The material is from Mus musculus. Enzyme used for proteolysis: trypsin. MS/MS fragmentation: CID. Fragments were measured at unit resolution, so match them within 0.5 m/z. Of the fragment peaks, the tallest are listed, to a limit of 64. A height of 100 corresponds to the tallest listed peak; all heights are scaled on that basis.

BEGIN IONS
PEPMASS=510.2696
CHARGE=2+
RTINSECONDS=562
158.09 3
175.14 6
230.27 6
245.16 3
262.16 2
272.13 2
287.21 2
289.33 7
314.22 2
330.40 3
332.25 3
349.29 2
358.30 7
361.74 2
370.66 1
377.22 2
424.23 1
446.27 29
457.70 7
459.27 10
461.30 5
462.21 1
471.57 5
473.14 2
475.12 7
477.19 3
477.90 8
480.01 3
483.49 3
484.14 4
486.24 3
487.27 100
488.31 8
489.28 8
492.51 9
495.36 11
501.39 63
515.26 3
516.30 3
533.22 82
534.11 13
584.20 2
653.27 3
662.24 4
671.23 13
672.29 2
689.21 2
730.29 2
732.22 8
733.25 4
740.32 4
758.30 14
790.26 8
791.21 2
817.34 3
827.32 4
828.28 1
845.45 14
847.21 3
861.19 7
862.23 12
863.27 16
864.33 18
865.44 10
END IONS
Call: (tmt)-GAEPSSSR 0.99
PTMs: a TMT 6/10/11-plex tag on the N-terminus
Chemical formula: C38[13C]4H71N12[15N]O16
Calculated monoisotopic mass: 1018.5246 Da
Mass error: +0.0 ppm
Cleavages seen: 7 of 7
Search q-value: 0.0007
Order not fixed by the main ion series: none
Fragment ions:
m/z 158.09: y1-NH3
m/z 175.14: y1
m/z 245.16: y2-NH3
m/z 262.16: y2
m/z 287.21: b1
m/z 349.29: y3
m/z 358.30: b2
m/z 459.27: a3
m/z 487.27: b3
m/z 488.31: b3 iso1
m/z 501.39: precursor-H2O^2
m/z 515.26: y5-H2O
m/z 516.30: y5-NH3
m/z 533.22: y5
m/z 534.11: y5 iso1
m/z 584.20: b4
m/z 653.27: b5-H2O
m/z 662.24: y6
m/z 671.23: b5
m/z 672.29: b5 iso1
m/z 740.32: b6-H2O
m/z 758.30: b6
m/z 827.32: b7-H2O
m/z 828.28: b7-H2O iso1
m/z 845.45: b7